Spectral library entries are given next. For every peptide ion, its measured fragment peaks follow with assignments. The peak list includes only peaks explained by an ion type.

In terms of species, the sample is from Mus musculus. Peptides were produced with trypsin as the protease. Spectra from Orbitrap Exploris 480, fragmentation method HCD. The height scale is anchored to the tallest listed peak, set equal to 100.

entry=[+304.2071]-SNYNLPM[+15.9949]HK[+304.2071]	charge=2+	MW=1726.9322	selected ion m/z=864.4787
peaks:
moz=110.072; int=6.1; ann=imm. H
moz=245.096; int=2.9; ann=int. PM[+15.9949]
moz=305.215; int=15.2; ann=cleaved tag
moz=392.247; int=10.6; ann=b1
moz=451.322; int=34.7; ann=y1
moz=478.296; int=4.7; ann=a2
moz=506.292; int=16.7; ann=b2
moz=588.382; int=37.5; ann=y2
moz=641.361; int=13.3; ann=a3
moz=669.357; int=16.5; ann=b3
moz=671.419; int=11.0; ann=y3-CH4SO
moz=755.405; int=14.6; ann=a4
moz=766.373; int=3.1; ann=b4-NH3
moz=768.473; int=100.0; ann=y4-CH4SO
moz=783.400; int=79.4; ann=b4
moz=832.477; int=63.2; ann=y4
moz=868.490; int=26.9; ann=a5
moz=878.474; int=3.1; ann=b5-H2O
moz=879.456; int=3.0; ann=b5-NH3
moz=881.558; int=13.6; ann=y5-CH4SO
moz=896.485; int=63.8; ann=b5
moz=945.555; int=3.1; ann=y5
moz=993.536; int=3.8; ann=b6
moz=995.600; int=6.2; ann=y6-CH4SO
moz=1076.576; int=8.4; ann=b7-CH4SO
moz=1158.667; int=5.2; ann=y7-CH4SO
moz=1213.634; int=4.7; ann=b8-CH4SO
moz=1272.706; int=3.8; ann=y8-CH4SO
$$$$
Confidence in the match: almost certain

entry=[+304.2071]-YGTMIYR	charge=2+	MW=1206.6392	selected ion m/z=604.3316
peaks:
moz=104.054; int=18.0; ann=imm. M
moz=112.088; int=14.0; ann=imm. R-NH3
moz=136.076; int=46.9; ann=imm. Y
moz=158.093; int=26.0; ann=y1-NH3
moz=175.120; int=100.0; ann=y1
moz=272.107; int=14.9; ann=int. GTM-H2O
moz=290.118; int=11.6; ann=int. GTM
moz=305.215; int=27.0; ann=cleaved tag
moz=321.157; int=33.2; ann=y2-NH3
moz=338.184; int=16.3; ann=y2
moz=403.202; int=7.7; ann=int. GTMI
moz=434.242; int=7.3; ann=y3-NH3
moz=451.268; int=7.6; ann=y3
moz=468.280; int=12.6; ann=b1
moz=525.301; int=9.9; ann=b2
moz=582.305; int=6.2; ann=y4
moz=598.355; int=7.3; ann=a3
moz=608.340; int=14.1; ann=b3-H2O
moz=626.350; int=49.5; ann=b3
moz=729.396; int=12.3; ann=a4
moz=739.379; int=7.8; ann=b4-H2O
moz=740.380; int=18.3; ann=y6
moz=757.391; int=46.0; ann=b4
moz=870.476; int=10.7; ann=b5
$$$$
Confidence in the match: almost certain

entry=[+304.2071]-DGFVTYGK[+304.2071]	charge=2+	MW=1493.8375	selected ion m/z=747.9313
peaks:
moz=120.082; int=4.4; ann=imm. F
moz=136.076; int=4.6; ann=imm. Y
moz=305.215; int=32.3; ann=cleaved tag
moz=405.215; int=3.1; ann=int. GFVT
moz=420.243; int=69.3; ann=b1
moz=451.322; int=30.0; ann=y1
moz=477.265; int=30.0; ann=b2
moz=508.344; int=69.9; ann=y2
moz=596.340; int=55.6; ann=a3
moz=624.335; int=100.0; ann=b3
moz=671.409; int=63.0; ann=y3
moz=695.409; int=27.0; ann=a4
moz=723.404; int=77.1; ann=b4
moz=754.447; int=5.9; ann=y4-H2O
moz=772.457; int=66.7; ann=y4
moz=796.458; int=5.8; ann=a5
moz=806.442; int=31.7; ann=b5-H2O
moz=824.452; int=43.4; ann=b5
moz=871.526; int=21.7; ann=y5
moz=959.521; int=12.6; ann=a6
moz=969.506; int=15.9; ann=b6-H2O
moz=987.517; int=17.3; ann=b6
moz=1018.598; int=3.8; ann=y6
moz=1044.538; int=12.8; ann=b7
moz=1075.617; int=28.8; ann=y7
$$$$
Confidence in the match: almost certain